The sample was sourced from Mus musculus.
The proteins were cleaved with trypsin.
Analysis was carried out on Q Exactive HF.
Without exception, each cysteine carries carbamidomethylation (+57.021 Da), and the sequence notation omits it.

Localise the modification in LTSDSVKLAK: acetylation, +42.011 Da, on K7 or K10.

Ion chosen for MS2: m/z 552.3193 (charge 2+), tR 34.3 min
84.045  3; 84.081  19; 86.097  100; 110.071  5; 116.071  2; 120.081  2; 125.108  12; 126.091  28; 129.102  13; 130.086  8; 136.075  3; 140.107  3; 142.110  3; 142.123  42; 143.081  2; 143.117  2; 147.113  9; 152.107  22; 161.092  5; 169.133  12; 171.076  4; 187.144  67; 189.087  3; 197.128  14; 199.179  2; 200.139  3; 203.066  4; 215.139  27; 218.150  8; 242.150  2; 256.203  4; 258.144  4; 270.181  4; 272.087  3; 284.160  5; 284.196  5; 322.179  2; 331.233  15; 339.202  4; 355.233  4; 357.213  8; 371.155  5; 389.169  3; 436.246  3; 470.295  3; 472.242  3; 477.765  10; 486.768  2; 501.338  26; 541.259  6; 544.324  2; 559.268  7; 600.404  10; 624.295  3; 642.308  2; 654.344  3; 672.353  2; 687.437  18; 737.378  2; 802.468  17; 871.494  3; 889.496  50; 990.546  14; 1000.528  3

Fits K7, not K10: y1 at 147.113, y2 at 218.150 and y3 at 331.233. The location is K7: LTSDSVK[Acetyl]LAK.

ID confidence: 0.99
Interpreted peaks:
84.08 imm K-NH3
86.10 imm L/I
126.09 imm K(ac)-NH3
129.10 y1-H2O
130.09 y1-NH3
143.12 imm K(ac)
147.11 y1
161.09 TS-CO internal
171.08 TS-H2O internal
187.14 a2
189.09 TS internal
197.13 b2-H2O
200.14 y2-H2O
203.07 SD internal
215.14 b2
218.15 y2
256.20 K[Acetyl]L-CO internal
270.18 VK[Acetyl] internal
284.16 b3-H2O
284.20 K[Acetyl]L internal
331.23 y3
339.20 SVK[Acetyl]-H2O internal
355.23 K[Acetyl]LA internal
357.21 SVK[Acetyl] internal
389.17 SDSV internal
436.25 y8-H2O²⁺
470.30 SVK[Acetyl]L internal
472.24 DSVK[Acetyl] internal
486.77 y9-H2O²⁺
501.34 y4
600.40 y5
687.44 y6
802.47 y7
871.49 y8-H2O
889.50 y8
990.55 y9